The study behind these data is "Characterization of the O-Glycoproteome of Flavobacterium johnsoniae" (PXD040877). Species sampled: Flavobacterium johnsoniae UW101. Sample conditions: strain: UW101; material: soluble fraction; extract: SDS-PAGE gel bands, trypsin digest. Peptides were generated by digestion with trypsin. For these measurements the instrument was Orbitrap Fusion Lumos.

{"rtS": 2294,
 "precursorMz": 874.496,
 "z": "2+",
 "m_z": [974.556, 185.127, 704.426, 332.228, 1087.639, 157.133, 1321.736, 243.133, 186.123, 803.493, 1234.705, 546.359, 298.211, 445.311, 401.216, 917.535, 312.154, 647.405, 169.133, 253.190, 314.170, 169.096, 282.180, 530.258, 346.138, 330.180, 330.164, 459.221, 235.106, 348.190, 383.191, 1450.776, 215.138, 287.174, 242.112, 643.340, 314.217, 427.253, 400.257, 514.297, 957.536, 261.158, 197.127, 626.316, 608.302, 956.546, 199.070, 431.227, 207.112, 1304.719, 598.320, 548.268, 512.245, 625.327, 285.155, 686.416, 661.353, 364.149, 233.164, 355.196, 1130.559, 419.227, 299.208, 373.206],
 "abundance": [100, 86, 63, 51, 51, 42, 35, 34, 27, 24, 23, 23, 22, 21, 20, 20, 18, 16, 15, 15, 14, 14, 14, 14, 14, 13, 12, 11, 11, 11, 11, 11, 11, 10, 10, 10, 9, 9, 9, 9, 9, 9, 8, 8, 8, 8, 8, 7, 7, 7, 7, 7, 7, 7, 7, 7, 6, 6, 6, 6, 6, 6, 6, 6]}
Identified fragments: 332.23 -> y2; 445.31 -> y3; 546.36 -> y4; 647.41 -> y5; 704.43 -> y6; 803.49 -> y7; 917.54 -> y8; 974.56 -> y9; 1087.64 -> y10; 1234.71 -> y11; 1321.74 -> y12; 1450.78 -> y13; 185.13 -> b2; 298.21 -> b3; 427.25 -> b4; 661.35 -> b6; 314.22 -> y2-H2O; 686.42 -> y6-H2O; 956.55 -> y9-H2O; 957.54 -> y9-NH3; 1304.72 -> y12-NH3; 643.34 -> b6-H2O; 157.13 -> a2; 197.13 -> int TL-H2O; 207.11 -> int SF-CO; 215.14 -> int TL; 233.16 -> int FL-CO; 235.11 -> int SF; 243.13 -> int LE; 261.16 -> int FL; 285.16 -> int LGN; 299.21 -> int LK(cam); 312.15 -> int LES-H2O; 314.17 -> int ALE; 330.16 -> int LES; 330.18 -> int SFL-H2O; 346.14 -> int ESF-H2O; 348.19 -> int SFL; 364.15 -> int ESF; 373.21 -> int GTTL
Assignment: LALESFLGNVGTTLK(cam)K, probability 0.45; else LALESFLGNVGTTLKK(cam), probability 0.30
Measured neutral mass: 1746.977 Da